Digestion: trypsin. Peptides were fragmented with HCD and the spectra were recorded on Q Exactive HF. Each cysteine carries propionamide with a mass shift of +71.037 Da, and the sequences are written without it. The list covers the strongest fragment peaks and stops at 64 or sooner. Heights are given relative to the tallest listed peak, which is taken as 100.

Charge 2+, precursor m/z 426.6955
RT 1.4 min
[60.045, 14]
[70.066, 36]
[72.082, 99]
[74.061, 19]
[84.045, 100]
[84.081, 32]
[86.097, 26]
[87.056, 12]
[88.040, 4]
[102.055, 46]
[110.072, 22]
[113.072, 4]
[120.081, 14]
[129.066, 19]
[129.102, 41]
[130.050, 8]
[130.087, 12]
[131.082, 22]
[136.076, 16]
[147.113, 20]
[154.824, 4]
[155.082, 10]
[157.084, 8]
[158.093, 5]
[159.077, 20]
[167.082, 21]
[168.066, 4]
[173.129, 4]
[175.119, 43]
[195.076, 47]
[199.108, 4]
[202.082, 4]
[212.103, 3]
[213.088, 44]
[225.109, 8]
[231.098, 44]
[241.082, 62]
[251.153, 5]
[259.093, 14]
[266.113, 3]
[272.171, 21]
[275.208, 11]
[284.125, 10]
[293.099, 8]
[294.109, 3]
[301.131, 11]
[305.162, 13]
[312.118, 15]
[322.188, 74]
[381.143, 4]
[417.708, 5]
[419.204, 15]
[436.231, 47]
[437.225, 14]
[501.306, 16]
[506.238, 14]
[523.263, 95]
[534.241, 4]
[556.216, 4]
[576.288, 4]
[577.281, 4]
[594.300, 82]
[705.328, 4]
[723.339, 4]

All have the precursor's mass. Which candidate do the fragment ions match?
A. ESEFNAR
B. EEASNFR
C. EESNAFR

(B)
Matched b and y ions by option: 2 for A, 7 for B and 5 for C.

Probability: 99%
Peak assignments: [(175.119, "y1"), (322.188, "y2"), (436.231, "y3"), (523.263, "y4"), (594.300, "y5"), (723.339, "y6"), (259.093, "b2"), (158.093, "y1-NH3"), (305.162, "y2-NH3"), (419.204, "y3-NH3"), (506.238, "y4-NH3"), (576.288, "y5-H2O"), (705.328, "y6-H2O"), (241.082, "b2-H2O"), (312.118, "b3-H2O"), (102.055, "a1"), (231.098, "a2"), (131.082, "int(AS-CO)"), (159.077, "int(AS)"), (202.082, "int(SN)"), (60.045, "imm(S)"), (84.045, "imm(E-H2O)"), (87.056, "imm(N)"), (120.081, "imm(F)")]